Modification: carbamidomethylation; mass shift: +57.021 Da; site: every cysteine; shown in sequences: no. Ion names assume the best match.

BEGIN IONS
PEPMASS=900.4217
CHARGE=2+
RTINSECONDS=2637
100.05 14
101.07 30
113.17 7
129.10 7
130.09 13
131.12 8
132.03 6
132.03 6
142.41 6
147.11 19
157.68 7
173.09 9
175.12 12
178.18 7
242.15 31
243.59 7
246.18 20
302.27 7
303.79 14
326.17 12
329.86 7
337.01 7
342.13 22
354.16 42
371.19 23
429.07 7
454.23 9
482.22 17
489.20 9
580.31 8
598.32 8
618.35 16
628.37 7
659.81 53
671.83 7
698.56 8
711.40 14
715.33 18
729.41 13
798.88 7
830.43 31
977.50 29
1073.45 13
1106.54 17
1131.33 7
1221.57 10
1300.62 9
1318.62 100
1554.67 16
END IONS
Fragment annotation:
101.07,immonium Q
129.10,y1-H2O
130.09,y1-NH3
147.11,y1
242.15,int(LQ)
246.18,y2
326.17,a3
342.13,int(PDE)
354.16,b3
371.19,int(ELQ)
454.23,a4
482.22,b4
489.20,int(PDEF)
618.35,y5
659.81,y11^2
715.33,y12-NH3^2
830.43,y7
977.50,y8
1106.54,y9
1221.57,y10
1300.62,y11-H2O
1318.62,y11
1554.67,b13
Peptide: [-17.0265]-QELQPDEFPDRSEVK
Reliability: 99%
Modified residues: cyclisation to pyroglutamate on the N-terminus
Elemental formula: C78H118N20O29
Precursor error: -4.7 ppm
Backbone bonds with an ion: 9 of 14
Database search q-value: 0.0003
From protein: Microtubule-associated protein futsch-like (LOC116298974, A0A6P8ICI1)
Residues: 38-52
Observed mass: 1798.829 Da
Order taken from the database: Q1-L3, P9-D10, R11-E13

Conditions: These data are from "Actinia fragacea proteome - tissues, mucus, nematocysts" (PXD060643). The sample analysed here came from Actinia fragacea. The sample was digested using trypsin. The fragmentation method was HCD, and the measurements were made on Q Exactive HF.